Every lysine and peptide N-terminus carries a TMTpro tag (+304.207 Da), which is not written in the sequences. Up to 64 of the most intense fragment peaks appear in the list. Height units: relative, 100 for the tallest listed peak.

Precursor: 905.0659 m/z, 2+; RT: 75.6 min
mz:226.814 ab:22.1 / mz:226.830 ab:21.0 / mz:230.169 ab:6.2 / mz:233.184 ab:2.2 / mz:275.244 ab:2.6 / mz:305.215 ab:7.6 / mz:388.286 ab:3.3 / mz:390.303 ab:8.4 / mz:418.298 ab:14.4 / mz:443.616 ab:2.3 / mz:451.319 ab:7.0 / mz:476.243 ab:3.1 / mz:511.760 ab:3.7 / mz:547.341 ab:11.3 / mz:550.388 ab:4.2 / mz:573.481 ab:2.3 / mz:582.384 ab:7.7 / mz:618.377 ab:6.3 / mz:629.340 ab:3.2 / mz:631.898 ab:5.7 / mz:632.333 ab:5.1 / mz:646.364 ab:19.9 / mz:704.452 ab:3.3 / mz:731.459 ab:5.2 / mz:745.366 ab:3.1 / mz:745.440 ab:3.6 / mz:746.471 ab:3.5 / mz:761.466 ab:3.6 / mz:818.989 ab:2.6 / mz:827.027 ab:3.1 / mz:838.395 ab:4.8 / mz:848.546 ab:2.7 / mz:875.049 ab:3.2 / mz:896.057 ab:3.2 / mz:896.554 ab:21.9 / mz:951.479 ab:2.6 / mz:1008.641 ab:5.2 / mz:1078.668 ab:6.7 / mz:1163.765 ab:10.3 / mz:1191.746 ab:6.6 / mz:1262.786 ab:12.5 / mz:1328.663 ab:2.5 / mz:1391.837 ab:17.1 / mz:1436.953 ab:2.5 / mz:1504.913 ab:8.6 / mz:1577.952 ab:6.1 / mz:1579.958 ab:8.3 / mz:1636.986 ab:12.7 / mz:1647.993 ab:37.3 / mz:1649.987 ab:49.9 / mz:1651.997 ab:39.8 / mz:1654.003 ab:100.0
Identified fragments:
- y6+, 646.364
- y7+, 1078.668
- y8+, 1191.746
- y9+, 1262.786
- y9++, 631.898
- y10+, 1391.837
- b1+, 418.298
- b2+, 547.341
- b3+, 618.377
- b4+, 731.459
- b5+, 1163.765
- b5++, 582.384
- b7++, 704.452
- b9++, 761.466
- y6-NH3+, 629.340
- b9-NH3+, 1504.913
- a1+, 390.303
- prec-H2O++, 896.057
- prec-NH3++, 896.554
- int. EALK, 746.471
- tag ion, 305.215
Peptide matches:
1) IEALKPFGGIR [99%]
PTMs: only the fixed ones; Precursor error: +0.2 ppm; Matched intensity: 33%; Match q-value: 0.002; Precursor neutral mass: 1808.117 Da

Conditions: Enzyme: trypsin. Measured on Orbitrap Fusion Lumos.